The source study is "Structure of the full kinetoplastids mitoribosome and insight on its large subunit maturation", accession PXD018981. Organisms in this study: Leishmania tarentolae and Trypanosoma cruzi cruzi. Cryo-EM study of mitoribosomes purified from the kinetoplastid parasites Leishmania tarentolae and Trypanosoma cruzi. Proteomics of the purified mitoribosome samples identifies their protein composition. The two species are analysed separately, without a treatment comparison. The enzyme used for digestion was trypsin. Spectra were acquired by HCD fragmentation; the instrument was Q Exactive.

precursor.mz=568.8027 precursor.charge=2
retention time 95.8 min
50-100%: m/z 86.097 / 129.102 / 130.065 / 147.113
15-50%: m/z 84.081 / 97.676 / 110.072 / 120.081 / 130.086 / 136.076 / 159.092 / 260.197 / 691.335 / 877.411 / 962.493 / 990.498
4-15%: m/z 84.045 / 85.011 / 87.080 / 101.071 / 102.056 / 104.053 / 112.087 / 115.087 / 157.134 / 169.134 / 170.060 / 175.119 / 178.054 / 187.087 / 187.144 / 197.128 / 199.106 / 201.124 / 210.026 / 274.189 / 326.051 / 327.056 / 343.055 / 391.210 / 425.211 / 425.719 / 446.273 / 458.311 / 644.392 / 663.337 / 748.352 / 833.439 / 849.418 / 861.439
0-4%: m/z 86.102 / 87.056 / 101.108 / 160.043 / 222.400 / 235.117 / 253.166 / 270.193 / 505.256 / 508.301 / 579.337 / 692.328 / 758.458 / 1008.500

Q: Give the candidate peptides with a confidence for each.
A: FSRNWWLK
Posterior probability: 0.95
Other candidates: none

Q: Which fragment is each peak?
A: y1+ (147.113) | y2+ (260.197) | y3+ (446.273) | b3+ (391.210) | b4+ (505.256) | b5+ (691.335) | b6+ (877.411) | b7+ (990.498) | y1-H2O+ (129.102) | y1-NH3+ (130.086) | a5+ (663.337) | a6+ (849.418) | imm K-NH3 (84.081) | imm L/I (86.097) | imm N (87.056) | imm K (101.108) | imm R-NH3 (112.087) | imm F (120.081) | imm W (159.092)

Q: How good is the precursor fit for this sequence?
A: Error -1.6 ppm vs. calculated m/z 568.8036.

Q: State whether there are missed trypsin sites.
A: missed=1; after R3.

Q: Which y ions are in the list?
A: y1, y2 and y3.